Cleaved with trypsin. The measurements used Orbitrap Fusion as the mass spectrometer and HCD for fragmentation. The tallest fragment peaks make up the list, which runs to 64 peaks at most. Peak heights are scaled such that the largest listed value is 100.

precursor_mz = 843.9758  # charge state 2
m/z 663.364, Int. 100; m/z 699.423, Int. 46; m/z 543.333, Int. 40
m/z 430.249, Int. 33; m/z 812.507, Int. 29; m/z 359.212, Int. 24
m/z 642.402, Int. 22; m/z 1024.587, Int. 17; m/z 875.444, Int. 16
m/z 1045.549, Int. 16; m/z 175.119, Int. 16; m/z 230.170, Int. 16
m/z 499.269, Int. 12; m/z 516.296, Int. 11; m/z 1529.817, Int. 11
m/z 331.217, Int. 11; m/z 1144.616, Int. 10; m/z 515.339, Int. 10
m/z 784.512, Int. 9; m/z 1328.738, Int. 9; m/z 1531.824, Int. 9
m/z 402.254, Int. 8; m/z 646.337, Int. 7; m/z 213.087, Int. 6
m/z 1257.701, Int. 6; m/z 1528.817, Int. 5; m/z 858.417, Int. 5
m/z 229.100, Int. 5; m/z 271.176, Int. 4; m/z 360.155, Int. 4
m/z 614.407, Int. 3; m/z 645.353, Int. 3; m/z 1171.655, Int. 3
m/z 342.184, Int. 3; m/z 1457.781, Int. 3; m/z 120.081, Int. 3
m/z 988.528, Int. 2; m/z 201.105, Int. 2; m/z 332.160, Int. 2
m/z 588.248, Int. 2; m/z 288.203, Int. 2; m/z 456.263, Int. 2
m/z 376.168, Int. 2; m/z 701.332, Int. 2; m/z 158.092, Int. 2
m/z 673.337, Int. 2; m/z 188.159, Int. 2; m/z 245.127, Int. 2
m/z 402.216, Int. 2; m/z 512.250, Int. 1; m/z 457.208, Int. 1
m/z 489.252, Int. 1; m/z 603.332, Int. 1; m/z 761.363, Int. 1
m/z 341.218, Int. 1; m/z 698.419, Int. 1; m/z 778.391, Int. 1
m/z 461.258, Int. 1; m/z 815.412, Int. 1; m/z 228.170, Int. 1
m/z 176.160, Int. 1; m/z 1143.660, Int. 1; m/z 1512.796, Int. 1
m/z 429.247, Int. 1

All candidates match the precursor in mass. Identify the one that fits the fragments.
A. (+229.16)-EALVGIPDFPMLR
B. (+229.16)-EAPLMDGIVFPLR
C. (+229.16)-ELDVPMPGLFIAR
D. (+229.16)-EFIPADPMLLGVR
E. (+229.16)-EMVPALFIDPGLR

Answer: A
b and y ions with a match: 19 for A, 6 for B, 3 for C, 3 for D and 4 for E.

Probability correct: 0.99
Assignments: y5 at 663.364, b5 at 699.423, b3 at 543.333, b2 at 430.249, b6 at 812.507, b1 at 359.212, b4 at 642.402, b8 at 1024.587, y7 at 875.444, y9 at 1045.549, y1 at 175.119, intact tag at 230.170, y4-NH3 at 499.269, y4 at 516.296, a1 at 331.217, y10 at 1144.616, a3 at 515.339, a6 at 784.512, y12 at 1328.738, a2 at 402.254, y5-NH3 at 646.337, int PD at 213.087, y11 at 1257.701, y7-NH3 at 858.417, int PM at 229.100, y2-NH3 at 271.176, int PDF at 360.155, a4 at 614.407, b9 at 1171.655, int PML at 342.184, imm F at 120.081, y8 at 988.528, int PM-CO at 201.105, int PDFPM at 588.248, y2 at 288.203, int FPM at 376.168, int PDFPML at 701.332, y1-NH3 at 158.092, int FP at 245.127, y3-NH3 at 402.216, int PDFP at 457.208, int FPML at 489.252, y6-NH3 at 761.363, int ALVG at 341.218, y6 at 778.391, a9 at 1143.660